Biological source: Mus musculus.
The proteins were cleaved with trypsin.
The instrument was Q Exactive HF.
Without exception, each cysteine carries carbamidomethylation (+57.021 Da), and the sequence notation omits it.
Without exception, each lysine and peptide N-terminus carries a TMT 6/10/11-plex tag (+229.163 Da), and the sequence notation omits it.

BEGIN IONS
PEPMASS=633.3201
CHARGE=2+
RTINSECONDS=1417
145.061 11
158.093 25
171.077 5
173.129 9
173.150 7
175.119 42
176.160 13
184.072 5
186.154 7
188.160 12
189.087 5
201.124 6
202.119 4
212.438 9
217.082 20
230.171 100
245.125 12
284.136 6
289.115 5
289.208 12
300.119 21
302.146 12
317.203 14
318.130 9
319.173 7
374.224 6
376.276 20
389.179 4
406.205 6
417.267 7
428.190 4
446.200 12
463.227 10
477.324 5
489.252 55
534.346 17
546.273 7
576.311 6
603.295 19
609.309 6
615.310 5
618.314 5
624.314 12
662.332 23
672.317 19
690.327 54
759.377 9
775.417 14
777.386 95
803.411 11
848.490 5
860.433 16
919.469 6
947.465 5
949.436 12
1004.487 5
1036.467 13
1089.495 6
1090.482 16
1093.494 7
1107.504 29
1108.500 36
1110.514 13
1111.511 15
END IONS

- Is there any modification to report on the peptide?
  The answer is no.

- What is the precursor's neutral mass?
  In daltons, 1264.626, from (m/z − 1.00728) × 2.

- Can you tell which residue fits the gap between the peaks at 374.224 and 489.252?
  The distance between the peaks is 115.028, which fits the residue mass of aspartate (D), 115.027.

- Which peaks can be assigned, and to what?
  230.171 [whole tag]; 777.386 [y9]; 489.252 [b3]; 690.327 [b6]; 175.119 [y1]; 158.093 [y1-NH3]; 662.332 [a6]; 672.317 [b6-H2O]; 603.295 [b5]; 860.433 [b8]; 317.203 [b1]; 775.417 [a7]; 446.200 [y5-NH3]; 302.146 [y3-NH3]; 949.436 [y11]; 245.125 [y2-NH3]; 289.208 [a1]; 624.314 [prec-H2O(2+)]; 145.061 [int(GS)]; 803.411 [b7]; 463.227 [y5]; 173.129 [int(SL-CO)]; 759.377 [y9-H2O]; 546.273 [b4]; 319.173 [y3]; 374.224 [b2]; 919.469 [a9]; 576.311 [y6]; 201.124 [int(SL)]; 406.205 [y4]; 1004.487 [b10]; 947.465 [b9]; 289.115 [int(GSGS)]; 389.179 [y4-NH3]

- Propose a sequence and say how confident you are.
  SGDGGSLGSGSR [confident, 99%]

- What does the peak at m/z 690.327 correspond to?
  mz=690.327; ion=b6; description=the first 6 residues (SGDGGS), charge 1+

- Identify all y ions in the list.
  y1, y3, y4, y5, y6, y9 and y11.

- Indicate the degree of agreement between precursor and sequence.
  The calculated m/z equals 633.3178; accordingly, the error equals +3.6 ppm.